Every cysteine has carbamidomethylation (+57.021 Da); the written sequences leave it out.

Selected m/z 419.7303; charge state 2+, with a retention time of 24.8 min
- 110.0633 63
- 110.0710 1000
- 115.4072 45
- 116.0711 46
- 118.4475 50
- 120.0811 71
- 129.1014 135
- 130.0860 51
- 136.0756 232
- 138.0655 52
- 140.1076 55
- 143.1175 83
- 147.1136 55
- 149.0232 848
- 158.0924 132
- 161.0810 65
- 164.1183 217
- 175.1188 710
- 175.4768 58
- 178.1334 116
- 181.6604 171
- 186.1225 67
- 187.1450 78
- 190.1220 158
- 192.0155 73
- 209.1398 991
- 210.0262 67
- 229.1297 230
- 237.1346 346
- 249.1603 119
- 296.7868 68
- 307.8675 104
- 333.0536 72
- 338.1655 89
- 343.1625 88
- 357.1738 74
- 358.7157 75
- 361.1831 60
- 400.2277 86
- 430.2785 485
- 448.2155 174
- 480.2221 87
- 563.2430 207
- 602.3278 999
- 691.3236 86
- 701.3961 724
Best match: HVGDAIAR - very strong, 98%
Formula: C35H59N13O11
Theoretical neutral mass: 837.4457 Da
Error: +0.4 ppm
Bonds covered: 5 of 7
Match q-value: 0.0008
Protein match: UDP-N-acetylmuramoyl-L-alanyl-D-glutamate--2,6-diaminopimelate ligase (murE, P9WJL3)
Position in protein: 91-98
Observed mass: 837.446 Da
Residues the ladder does not order: G3-D4, I6-A7
Assignments:
mz,ion
110.0710,imm H
158.0924,y1-NH3
175.1188,y1
209.1398,a2
229.1297,y2-NH3
237.1346,b2
343.1625,int(VGDA)
430.2785,y4
480.2221,b5
602.3278,y6
701.3961,y7

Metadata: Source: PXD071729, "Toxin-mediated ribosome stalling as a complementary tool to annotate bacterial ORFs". Taxonomy: Mycobacterium tuberculosis H37Rv. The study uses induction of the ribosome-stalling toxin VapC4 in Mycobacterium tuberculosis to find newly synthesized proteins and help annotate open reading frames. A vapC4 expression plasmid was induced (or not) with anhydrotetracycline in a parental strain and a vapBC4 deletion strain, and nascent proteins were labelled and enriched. Digest: trypsin. Instrument used: Orbitrap Eclipse.